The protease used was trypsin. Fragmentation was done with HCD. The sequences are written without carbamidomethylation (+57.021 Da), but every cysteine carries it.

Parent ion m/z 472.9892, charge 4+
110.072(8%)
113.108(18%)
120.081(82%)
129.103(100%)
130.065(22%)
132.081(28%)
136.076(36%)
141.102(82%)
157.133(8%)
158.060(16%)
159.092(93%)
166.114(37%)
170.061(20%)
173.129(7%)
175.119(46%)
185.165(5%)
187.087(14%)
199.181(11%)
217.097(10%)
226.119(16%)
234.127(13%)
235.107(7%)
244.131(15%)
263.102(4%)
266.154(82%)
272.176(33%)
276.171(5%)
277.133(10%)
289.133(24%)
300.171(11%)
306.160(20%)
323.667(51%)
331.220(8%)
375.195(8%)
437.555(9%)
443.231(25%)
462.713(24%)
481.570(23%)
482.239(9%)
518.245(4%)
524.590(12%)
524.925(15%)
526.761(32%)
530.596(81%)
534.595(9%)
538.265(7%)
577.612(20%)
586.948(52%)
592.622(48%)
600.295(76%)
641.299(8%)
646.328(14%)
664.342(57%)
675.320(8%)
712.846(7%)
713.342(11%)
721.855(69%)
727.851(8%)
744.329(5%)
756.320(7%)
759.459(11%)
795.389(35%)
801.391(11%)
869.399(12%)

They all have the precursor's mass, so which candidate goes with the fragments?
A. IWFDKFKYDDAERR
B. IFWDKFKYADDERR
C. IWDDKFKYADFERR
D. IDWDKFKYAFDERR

Choice A, IWFDKFKYDDAERR. Matches among the b and y ions: 17 for A, 11 for B, 7 for C and 4 for D.

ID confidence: 0.99
Annotated peaks:
  120.081 immonium F
  136.076 immonium Y
  159.092 immonium W
  166.114 y2++
  175.119 y1
  235.107 internal FD-CO
  244.131 internal DK
  263.102 internal FD
  266.154 y4++
  272.176 a2
  276.171 internal KF
  300.171 b2
  323.667 y5++
  331.220 y2
  443.231 y10+++
  462.713 y7++
  481.570 y11+++
  518.245 y8-NH3++
  526.761 y8++
  530.596 y12+++
  538.265 internal FDKF
  592.622 y13+++
  600.295 y9++
  646.328 y5
  664.342 y10++
  712.846 y11-H2O++
  713.342 y11-NH3++
  721.855 y11++
  744.329 y6-NH3
  795.389 y12++